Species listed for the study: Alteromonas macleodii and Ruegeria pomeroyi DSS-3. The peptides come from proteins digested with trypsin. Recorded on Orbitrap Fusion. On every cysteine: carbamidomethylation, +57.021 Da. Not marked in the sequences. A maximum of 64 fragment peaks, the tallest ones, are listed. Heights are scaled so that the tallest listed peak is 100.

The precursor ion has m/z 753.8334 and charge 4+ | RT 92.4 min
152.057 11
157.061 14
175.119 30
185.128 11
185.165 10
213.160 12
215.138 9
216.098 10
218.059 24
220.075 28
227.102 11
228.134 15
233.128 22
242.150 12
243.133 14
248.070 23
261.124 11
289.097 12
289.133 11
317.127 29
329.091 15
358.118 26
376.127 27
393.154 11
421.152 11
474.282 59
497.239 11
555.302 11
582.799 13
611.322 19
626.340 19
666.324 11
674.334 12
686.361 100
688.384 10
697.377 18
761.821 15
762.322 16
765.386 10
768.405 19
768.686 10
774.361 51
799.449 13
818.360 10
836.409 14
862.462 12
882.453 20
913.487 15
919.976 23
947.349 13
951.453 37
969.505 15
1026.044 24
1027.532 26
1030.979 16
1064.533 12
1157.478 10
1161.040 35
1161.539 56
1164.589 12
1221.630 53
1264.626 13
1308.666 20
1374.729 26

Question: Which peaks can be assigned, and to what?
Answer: 175.119: y1; 220.075: a2; 248.070: b2; 317.127: CGV internal; 358.118: b3-H2O; 376.127: b3; 421.152: PYC internal; 474.282: y3; 582.799: y9²⁺; 686.361: y5; 774.361: y18³⁺; 799.449: y6; 836.409: y13²⁺; 913.487: y7; 1027.532: y8; 1030.979: y16²⁺; 1161.040: y18²⁺; 1161.539: y18²⁺+i; 1164.589: y9; 1374.729: y11

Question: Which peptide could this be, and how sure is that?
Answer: CSQCGVPYCQTHCPLHNNIPDWLR
Probability: 99%
Probably mixed in: QASGLGVVQLSPELNAAAATHAR (3+), giving 555.302: y5; 626.340: y6; 697.377: y7; 768.405: y8; 882.453: y9; 1221.630: y12; 1308.666: y13